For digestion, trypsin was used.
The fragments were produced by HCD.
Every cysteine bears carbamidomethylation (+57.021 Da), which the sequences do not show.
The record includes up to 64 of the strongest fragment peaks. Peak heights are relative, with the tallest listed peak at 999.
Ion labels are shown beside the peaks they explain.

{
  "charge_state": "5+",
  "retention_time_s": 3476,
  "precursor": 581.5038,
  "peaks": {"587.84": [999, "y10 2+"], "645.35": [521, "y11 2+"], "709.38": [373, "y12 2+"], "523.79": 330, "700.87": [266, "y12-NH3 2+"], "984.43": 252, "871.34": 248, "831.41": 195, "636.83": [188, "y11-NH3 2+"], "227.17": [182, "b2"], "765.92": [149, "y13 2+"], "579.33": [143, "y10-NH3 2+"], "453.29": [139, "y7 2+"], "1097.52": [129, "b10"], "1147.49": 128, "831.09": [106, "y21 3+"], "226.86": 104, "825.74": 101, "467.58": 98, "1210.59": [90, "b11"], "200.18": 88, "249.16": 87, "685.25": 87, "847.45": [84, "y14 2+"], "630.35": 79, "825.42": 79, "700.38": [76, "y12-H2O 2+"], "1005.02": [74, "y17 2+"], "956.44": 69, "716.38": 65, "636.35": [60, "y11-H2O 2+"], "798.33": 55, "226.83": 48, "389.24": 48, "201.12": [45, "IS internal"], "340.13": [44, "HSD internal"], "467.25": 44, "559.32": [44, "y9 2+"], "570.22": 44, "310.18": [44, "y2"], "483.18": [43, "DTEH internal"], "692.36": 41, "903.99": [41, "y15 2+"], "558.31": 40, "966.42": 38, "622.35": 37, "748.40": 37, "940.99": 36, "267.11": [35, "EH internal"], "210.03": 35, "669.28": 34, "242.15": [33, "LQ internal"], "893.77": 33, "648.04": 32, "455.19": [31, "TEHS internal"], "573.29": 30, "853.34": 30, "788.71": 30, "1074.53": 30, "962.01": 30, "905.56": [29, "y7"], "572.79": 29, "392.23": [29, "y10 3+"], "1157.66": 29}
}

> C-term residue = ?
Lysine, symbol K.

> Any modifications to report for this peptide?
Yes - deamidation on N15.

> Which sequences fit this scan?
LISVDTEHSDIYLQN[Deamidated]GPDRIGRLYK
Assignment confidence: 99%

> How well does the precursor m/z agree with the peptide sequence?
Error in ppm: 0.0 (calculated m/z 581.5038).

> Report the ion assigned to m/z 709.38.
It is y12 2+ at m/z 709.38: the last 12 residues (QNGPDRIGRLYK), charge 2+.

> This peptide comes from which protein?
Ceruloplasmin (CP, F6PQ46), residues 43 to 67.